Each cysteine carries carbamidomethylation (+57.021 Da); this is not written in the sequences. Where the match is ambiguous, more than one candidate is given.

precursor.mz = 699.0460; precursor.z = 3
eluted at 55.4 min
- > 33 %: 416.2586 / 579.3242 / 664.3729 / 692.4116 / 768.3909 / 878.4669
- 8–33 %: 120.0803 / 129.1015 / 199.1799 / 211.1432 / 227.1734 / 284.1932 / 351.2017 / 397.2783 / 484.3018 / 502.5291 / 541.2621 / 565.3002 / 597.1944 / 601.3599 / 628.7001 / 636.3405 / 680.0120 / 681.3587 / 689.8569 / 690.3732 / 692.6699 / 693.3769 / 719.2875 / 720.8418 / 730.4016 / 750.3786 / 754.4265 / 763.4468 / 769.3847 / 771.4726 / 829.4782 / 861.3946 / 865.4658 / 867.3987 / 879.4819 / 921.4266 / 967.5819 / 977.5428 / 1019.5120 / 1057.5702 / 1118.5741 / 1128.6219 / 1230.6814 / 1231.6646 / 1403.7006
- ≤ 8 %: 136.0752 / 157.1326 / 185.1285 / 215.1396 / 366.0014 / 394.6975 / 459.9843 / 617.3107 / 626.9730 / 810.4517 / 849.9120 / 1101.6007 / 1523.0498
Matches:
- ALQGPDSVPPGVVDAIYGALR (99%)
PTMs: none
Chemical formula: C94H151N25O29
Calculated monoisotopic mass: 2094.1110 Da
Explained intensity: 53%
Cleavages seen: 10 of 20
Peak identities: imm(Y) = 136.0752, a2 = 157.1326, b2 = 185.1285, int. VPPG = 351.2017, y4 = 416.2586, int. PPGVVD = 565.3002, y5 = 579.3242, y13++ = 664.3729, y6 = 692.4116, p-NH3+++ = 693.3769, b8-H2O = 750.3786, y7 = 763.4468, b8 = 768.3909, y8 = 878.4669, y9 = 977.5428, b11 = 1019.5120, b12 = 1118.5741, y12 = 1230.6814, b15 = 1403.7006

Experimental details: Conditions of this sample: run type: standard. Which fragmentation method? HCD. The peptides are synthetic standards.